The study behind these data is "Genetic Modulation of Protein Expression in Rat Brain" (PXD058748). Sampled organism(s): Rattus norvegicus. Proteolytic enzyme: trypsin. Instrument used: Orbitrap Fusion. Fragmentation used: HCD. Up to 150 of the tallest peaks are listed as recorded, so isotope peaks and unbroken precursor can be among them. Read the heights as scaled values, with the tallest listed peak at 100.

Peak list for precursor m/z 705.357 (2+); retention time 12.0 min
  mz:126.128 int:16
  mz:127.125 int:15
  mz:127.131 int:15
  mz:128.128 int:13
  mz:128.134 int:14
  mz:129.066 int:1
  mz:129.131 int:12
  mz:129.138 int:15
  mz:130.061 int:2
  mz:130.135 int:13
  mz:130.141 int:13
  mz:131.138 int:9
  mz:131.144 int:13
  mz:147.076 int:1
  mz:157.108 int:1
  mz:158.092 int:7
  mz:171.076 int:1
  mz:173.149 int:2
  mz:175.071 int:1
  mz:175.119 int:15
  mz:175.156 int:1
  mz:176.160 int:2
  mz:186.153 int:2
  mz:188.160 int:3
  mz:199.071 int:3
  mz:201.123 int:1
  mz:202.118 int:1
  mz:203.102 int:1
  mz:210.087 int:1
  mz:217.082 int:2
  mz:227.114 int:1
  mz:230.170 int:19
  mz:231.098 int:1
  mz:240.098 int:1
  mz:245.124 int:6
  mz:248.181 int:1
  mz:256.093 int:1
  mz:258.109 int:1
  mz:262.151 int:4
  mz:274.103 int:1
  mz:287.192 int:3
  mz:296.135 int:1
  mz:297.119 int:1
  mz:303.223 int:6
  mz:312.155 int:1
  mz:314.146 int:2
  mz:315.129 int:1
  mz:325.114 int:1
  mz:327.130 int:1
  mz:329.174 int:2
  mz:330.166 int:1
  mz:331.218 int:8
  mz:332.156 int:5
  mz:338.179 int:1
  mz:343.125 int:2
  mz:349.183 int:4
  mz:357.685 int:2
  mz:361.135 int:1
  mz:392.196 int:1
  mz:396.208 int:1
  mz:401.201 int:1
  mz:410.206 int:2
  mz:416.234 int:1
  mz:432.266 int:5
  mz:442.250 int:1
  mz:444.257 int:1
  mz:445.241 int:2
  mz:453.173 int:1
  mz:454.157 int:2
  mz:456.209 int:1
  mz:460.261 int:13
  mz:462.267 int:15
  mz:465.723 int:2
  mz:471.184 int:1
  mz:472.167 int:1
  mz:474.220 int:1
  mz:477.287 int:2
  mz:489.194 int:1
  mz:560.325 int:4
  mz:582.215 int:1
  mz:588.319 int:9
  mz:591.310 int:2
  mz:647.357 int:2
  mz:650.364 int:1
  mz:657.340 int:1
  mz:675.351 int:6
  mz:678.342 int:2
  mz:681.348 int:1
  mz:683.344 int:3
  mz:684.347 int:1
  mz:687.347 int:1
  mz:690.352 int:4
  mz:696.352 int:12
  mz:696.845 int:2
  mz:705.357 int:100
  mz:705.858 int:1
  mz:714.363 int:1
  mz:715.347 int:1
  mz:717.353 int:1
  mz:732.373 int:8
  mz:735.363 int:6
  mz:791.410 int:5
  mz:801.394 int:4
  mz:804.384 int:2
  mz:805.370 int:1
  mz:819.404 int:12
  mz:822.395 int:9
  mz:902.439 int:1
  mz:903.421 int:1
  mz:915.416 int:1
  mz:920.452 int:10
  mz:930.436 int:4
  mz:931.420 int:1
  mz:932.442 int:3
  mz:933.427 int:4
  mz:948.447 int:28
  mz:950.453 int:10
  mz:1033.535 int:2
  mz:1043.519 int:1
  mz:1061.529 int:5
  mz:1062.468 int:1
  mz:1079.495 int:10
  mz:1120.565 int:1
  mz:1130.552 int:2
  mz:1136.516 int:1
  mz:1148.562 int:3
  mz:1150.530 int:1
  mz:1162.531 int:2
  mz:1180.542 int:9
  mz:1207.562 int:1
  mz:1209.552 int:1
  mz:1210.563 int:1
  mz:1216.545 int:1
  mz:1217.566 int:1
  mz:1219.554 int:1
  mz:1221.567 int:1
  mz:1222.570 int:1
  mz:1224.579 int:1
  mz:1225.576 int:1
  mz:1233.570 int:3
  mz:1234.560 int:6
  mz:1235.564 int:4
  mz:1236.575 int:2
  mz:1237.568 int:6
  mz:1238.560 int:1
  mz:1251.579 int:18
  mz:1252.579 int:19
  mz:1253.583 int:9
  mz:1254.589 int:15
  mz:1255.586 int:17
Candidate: [+229.1629]-TEQSGSELSSR (very high, 99%)
Chemical formula: C53[13C]4H97N16[15N]O24
Monoisotopic mass: 1408.6997 Da
Bonds covered: 10 of 10
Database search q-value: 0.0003
Residues the ladder does not order: none
Identified fragments: tag reporter 126.128; tag reporter 127.125; tag reporter 127.131; tag reporter 128.128; tag reporter 128.134; tag reporter 129.131; tag reporter 129.138; tag reporter 130.135; tag reporter 130.141; tag reporter 131.138; tag reporter 131.144; internal-SS-CO 147.076; y1-H2O 157.108; y1-NH3 158.092; internal-SS 175.071; y1 175.119; internal-SE-H2O 199.071; internal-LS 201.123; internal-SE 217.082; tag ion 230.170; internal-EQ-H2O 240.098; y2-NH3 245.124; internal-GSE-H2O 256.093; internal-EQ 258.109; y2 262.151; internal-GSE 274.103; a1 303.223; internal-SEL-H2O 312.155; internal-SEL 330.166; b1 331.218; y3-NH3 332.156; y3 349.183; internal-SGSE 361.135; a2 432.266; b2-H2O 442.250; y4-H2O 444.257; y4-NH3 445.241; b2 460.261; y4 462.267; a3 560.325; b3 588.319; y5 591.310; a4 647.357; b4-H2O 657.340; b4 675.351; y6 678.342; precursor-H2O^2+ 696.352; precursor-NH3^2+ 696.845; precursor^2+ 705.357; precursor^2+ isotope 705.858; b5-H2O 714.363; b5-NH3 715.347; y7-H2O 717.353; b5 732.373; y7 735.363; a6 791.410; b6-H2O 801.394; y8-H2O 804.384; y8-NH3 805.370; b6 819.404; y8 822.395; a7 920.452; b7-H2O 930.436; b7-NH3 931.420; y9-H2O 932.442; y9-NH3 933.427; b7 948.447; y9 950.453; a8 1033.535; b8-H2O 1043.519; b8 1061.529; y10-NH3 1062.468; y10 1079.495; a9 1120.565; b9-H2O 1130.552; b9 1148.562